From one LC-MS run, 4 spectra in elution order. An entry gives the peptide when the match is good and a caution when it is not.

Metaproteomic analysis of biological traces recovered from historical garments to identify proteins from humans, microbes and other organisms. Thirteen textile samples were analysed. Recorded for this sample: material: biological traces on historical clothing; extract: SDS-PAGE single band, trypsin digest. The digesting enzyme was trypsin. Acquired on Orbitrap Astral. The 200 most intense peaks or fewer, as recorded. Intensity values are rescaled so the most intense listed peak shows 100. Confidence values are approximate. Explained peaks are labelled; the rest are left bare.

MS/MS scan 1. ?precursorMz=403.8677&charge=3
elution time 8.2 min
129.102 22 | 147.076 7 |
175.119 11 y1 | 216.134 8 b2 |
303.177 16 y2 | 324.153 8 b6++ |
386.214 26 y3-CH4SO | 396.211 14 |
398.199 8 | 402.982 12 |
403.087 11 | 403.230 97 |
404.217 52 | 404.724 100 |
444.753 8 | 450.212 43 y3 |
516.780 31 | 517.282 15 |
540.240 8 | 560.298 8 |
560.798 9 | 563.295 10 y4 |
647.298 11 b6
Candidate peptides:
* SKTNESLM[+15.9949]QR (0.99)
Error: -0.5 ppm
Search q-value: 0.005

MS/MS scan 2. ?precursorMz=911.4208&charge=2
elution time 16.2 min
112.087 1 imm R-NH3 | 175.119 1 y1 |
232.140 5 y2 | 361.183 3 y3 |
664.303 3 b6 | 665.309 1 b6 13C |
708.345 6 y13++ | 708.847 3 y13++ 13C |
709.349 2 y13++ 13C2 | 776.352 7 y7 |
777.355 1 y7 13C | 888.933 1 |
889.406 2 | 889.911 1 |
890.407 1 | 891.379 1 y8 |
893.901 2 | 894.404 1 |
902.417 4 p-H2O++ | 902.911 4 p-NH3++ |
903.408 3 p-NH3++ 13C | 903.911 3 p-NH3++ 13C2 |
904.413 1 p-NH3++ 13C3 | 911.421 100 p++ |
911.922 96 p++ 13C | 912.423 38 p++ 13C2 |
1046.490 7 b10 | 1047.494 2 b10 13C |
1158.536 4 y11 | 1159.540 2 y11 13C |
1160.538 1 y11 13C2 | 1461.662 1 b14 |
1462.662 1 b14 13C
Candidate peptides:
* GYGETRPVADNATEEGR (0.90)
Error: -1.0 ppm
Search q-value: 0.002

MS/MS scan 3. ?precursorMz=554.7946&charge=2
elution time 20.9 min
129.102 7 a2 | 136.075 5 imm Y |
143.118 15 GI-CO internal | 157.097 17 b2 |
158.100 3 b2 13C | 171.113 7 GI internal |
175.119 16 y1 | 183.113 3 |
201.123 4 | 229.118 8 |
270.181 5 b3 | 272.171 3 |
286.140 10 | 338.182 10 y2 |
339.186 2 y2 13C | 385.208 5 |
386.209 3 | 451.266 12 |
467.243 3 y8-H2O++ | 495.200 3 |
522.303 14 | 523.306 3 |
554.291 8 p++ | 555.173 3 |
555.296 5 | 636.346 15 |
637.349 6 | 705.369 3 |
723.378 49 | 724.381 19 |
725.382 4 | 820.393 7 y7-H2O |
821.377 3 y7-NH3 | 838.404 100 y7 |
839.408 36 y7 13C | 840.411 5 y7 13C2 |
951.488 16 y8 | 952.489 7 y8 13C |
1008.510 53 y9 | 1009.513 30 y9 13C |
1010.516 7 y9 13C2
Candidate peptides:
* VGIVSNAEYR with an M+1 precursor (0.80)
* VGLGNEYLSR with an M+1 precursor (0.15)

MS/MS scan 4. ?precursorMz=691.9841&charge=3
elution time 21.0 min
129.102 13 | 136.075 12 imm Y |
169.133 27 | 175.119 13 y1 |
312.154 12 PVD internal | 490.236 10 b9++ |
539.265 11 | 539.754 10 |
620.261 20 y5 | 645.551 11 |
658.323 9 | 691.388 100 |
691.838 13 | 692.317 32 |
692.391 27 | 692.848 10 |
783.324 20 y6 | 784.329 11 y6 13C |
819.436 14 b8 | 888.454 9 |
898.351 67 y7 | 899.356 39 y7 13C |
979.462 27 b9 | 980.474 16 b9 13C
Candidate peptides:
* TPGVHVIDC[+57.0215]PVDYSENDR with an M+1 precursor (0.90)
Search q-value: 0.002